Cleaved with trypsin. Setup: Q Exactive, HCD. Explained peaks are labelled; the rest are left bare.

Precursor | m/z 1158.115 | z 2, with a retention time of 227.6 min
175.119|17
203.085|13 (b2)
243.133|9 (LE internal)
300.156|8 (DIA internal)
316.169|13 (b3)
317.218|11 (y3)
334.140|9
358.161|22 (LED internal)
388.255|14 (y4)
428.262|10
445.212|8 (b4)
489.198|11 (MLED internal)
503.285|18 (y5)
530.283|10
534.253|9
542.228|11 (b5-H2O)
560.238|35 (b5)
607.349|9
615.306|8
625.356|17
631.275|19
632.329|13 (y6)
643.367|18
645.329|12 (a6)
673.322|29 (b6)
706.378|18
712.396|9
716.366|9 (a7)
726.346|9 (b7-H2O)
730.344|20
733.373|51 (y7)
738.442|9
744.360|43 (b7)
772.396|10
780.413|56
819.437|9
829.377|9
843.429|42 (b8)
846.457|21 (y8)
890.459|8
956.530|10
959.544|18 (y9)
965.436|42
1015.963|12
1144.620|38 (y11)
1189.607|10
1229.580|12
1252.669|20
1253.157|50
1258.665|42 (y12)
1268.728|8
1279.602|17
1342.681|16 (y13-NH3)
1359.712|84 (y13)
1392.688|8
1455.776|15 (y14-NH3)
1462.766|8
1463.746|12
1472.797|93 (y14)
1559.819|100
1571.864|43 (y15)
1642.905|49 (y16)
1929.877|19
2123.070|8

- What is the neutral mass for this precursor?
  2314.215 Da, i.e. (m/z − 1.00728) × 2.

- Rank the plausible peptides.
  AMLEDIAVLTNGQLITEDAGLK - firm